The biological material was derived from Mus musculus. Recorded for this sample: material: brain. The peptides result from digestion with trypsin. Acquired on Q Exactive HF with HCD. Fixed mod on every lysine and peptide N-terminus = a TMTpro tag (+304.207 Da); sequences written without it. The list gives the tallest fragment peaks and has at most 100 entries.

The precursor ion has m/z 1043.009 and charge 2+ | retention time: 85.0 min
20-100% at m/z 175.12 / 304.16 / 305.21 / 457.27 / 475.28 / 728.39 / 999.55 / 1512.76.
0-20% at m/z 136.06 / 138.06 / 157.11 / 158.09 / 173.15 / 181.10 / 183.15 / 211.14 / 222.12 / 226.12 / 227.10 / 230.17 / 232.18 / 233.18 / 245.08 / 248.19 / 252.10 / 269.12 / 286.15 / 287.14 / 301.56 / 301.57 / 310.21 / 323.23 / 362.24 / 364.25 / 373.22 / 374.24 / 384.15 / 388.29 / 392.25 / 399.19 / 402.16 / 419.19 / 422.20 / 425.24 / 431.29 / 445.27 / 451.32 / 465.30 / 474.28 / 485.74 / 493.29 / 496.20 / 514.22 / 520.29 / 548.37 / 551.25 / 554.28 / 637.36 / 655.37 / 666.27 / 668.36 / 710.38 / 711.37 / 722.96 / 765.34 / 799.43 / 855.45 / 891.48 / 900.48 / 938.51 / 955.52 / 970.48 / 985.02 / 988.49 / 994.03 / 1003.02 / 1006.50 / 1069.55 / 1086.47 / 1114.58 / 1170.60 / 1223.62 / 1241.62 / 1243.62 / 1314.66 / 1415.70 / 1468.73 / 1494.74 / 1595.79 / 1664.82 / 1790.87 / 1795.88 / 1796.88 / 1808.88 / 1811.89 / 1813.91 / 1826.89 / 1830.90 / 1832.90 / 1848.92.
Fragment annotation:
- 175.12: y(1) +R
- 304.16: y(2) +E
- 419.19: y(3) +D
- 728.39: y(6) +PLV
- 799.43: y(7) +A
- 900.48: y(8) +T
- 999.55: y(9) +V
- 1114.58: y(10) +D
- 1243.62: y(11) +E
- 1314.66: y(12) +A
- 1415.70: y(13) +T
- 1512.76: y(14) +P
- 392.25: b(1) +S
- 1086.47: b(7)
- 157.11: y(1)-18
- 158.09: y(1)-17
- 286.15: y(2)-18
- 287.14: y(2)-17
- 402.16: y(3)-17
- 710.38: y(6)-18
- 711.37: y(6)-17
- 1494.74: y(14)-18
- 1595.79: y(15)-98
- 475.28: b(2)-98
- 988.49: b(7)-98
- 364.25: a(1)
- 994.03: p-98^2
- 183.15: PL-28 internal
- 211.14: PL internal
- 245.08: ED internal
- 310.21: PLV internal
- 399.19: PTAE internal
- 425.24: PLVD internal
- 514.22: PTAED internal
- 554.28: PLVDE internal
- 305.21: whole tag
Assignment: ST[Phospho]PTAEDVTAPLVDER (80%); else STPT[Phospho]AEDVTAPLVDER (20%)
Protein match: Microtubule-associated protein tau (Mapt, P10637)
Position in protein: 57-72
Organism: Mus musculus
Measured neutral mass: 2084.003 Da